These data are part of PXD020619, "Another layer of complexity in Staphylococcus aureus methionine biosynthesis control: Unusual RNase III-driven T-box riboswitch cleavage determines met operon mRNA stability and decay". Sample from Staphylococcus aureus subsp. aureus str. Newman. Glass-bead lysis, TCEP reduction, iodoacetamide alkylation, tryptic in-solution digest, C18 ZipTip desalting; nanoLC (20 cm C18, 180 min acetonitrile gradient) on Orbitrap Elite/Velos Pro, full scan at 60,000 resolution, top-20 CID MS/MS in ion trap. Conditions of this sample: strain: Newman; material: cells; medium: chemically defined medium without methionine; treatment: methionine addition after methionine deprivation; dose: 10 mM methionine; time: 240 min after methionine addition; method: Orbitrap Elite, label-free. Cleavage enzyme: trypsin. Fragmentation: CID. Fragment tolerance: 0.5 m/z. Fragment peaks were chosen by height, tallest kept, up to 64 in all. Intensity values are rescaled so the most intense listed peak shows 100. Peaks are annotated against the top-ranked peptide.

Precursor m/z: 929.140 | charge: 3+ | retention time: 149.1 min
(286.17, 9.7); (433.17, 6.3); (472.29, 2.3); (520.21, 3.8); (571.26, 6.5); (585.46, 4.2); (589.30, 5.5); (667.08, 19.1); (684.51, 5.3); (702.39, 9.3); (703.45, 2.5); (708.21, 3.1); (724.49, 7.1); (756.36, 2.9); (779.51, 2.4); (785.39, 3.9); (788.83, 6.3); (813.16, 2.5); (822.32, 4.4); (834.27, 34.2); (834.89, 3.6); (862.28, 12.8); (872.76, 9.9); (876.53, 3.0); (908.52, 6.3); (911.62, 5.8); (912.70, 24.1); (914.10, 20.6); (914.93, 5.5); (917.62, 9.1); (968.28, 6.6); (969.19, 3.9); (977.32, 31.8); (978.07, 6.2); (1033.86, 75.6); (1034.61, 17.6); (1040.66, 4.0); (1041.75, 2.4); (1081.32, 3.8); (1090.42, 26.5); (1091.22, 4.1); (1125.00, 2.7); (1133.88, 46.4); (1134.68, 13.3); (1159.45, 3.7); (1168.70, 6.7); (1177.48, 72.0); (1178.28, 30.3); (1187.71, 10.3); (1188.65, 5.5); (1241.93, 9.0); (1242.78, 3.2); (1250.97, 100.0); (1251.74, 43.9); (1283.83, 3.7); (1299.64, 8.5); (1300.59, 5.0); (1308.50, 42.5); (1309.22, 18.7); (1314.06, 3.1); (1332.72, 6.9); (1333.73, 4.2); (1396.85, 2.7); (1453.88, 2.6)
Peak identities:
| m/z | ion |
|---|---|
| 917.62 | y7 |
| 1332.72 | y11 |
| 667.08 | y11²⁺ |
| 724.49 | y12²⁺ +D |
| 912.70 | y15²⁺ +TFK |
| 977.32 | y16²⁺ +E |
| 1033.86 | y17²⁺ +L |
| 1090.42 | y18²⁺ +I |
| 1133.88 | y19²⁺ +S |
| 1250.97 | y21²⁺ +FS |
| 834.27 | y21³⁺ |
| 1308.50 | y22²⁺ +D |
| 872.76 | y22³⁺ |
| 286.17 | b2 +(+57.02)-ID |
| 433.17 | b3 +F |
| 520.21 | b4 +S |
| 1453.88 | b12 |
| 1241.93 | y21-H2O²⁺ |
| 589.30 | b5-H2O |
| 702.39 | b6-H2O |
| 862.28 | y14²⁺ or b15-H2O²⁺ |
| 1177.48 | b20²⁺ or y20²⁺ |
| 1299.64 | y22-NH3²⁺ or y22-H2O²⁺ |
| 703.45 | b6-H2O M+1 |
| 1333.73 | y11 M+1 |
Possible peptides:
#1 (+57.02)-IDFSSILETFKDSLSQEQEVTRR	probable, 85%
Monoisotopic mass: 2784.3930 Da | Explained intensity: 67% | From protein: Bacterial non-heme ferritin (ftnA, Q99SZ3) | Species: Staphylococcus aureus | Neutral mass: 2784.398 Da | Order taken from the database: T9-K11, S13-Q16, E17-R23